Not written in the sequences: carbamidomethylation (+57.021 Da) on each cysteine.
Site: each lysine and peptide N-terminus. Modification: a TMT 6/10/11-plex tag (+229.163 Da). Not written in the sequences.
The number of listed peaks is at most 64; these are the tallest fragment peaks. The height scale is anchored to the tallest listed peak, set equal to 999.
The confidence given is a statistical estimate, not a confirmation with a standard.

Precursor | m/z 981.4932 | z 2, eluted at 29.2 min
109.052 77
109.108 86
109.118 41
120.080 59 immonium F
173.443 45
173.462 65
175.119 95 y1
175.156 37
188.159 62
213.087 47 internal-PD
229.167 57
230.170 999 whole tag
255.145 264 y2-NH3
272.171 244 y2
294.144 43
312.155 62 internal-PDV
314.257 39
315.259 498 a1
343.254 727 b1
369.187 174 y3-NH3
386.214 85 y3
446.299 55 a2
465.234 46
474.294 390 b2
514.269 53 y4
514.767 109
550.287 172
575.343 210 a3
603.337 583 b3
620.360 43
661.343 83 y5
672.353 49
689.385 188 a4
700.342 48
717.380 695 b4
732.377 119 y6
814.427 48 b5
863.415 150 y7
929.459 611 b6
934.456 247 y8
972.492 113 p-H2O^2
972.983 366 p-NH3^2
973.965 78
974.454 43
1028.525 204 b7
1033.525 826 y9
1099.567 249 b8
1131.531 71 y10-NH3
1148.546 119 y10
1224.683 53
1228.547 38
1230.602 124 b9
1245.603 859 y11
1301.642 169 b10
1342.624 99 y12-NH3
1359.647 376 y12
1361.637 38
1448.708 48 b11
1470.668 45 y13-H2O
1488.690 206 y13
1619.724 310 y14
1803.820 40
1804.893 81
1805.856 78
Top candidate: IMENPDVAMAFQNPR
Reliability: confident
Molecular formula: C82[13C]4H137N22[15N]O25S2; Monoisotopic mass: 1960.9702 Da; Backbone bonds with an ion: 14 of 14; Measured neutral mass: 1960.972 Da; Order taken from the database: none

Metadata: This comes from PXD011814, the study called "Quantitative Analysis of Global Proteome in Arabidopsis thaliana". The sample comes from Arabidopsis thaliana. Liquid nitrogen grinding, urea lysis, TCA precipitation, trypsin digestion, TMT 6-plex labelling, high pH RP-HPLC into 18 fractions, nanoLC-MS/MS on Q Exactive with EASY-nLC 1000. The sample: material: seedling. The proteins were cleaved with trypsin. Setup: Q Exactive, HCD.